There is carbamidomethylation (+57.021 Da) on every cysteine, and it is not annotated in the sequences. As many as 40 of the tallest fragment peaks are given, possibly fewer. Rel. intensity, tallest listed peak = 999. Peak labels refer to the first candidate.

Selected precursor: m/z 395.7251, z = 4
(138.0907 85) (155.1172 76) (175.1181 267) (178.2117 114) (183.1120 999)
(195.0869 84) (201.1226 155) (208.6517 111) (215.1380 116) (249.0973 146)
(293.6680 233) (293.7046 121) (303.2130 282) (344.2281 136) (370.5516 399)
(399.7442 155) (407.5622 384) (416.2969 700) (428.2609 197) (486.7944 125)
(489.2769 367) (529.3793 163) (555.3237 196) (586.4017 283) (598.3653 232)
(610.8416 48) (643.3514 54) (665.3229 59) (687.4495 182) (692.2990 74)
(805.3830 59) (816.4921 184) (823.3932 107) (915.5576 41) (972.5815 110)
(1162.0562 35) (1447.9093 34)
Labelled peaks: y1 +R = 175.12 | y2 +K = 303.21 | y3 +I = 416.30 | y3²⁺ = 208.65 | y4 +I = 529.38 | y5 +G = 586.40 | y5²⁺ = 293.70 | y6 +T = 687.45 | y6²⁺ = 344.23 | y7 +E = 816.49 | y8 +V = 915.56 | y9 +G = 972.58 | y9²⁺ = 486.79 | y10²⁺ +H = 555.32 | y10³⁺ = 370.55 | b6 = 665.32 | y7-H2O²⁺ = 399.74 | y11-H2O²⁺ = 610.84 | a2 = 201.12 | internal-HG = 195.09
Candidate: EVLEHGVETGIIKR
Est. probability: 99%
Modifications: none | Formula: C69H118N20O22 | Theoretical neutral mass: 1578.8730 Da | Backbone bonds with an ion: 10 of 13 | From protein: Cytochrome bc1 complex cytochrome b subunit (MSMEG_4263, A0R052) | Species: Mycolicibacterium smegmatis | Residues whose order the peaks leave open: E1-E4

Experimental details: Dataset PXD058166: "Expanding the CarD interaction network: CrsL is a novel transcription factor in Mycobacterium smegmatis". The origin of the sample is Mycolicibacterium smegmatis. Recorded for this sample: material: cells; genotype: ApeB-FLAG; treatment: anhydrotetracycline induction; dose: 10 ng/mL anhydrotetracycline; time: stationary phase (24 h); medium: Middlebrook 7H9 with 0.2% glycerol and 0.05% Tween 80; extract: anti-FLAG immunoprecipitation eluate. Protease for the digest: trypsin. Spectra were acquired by HCD fragmentation; the instrument was Orbitrap Fusion Lumos.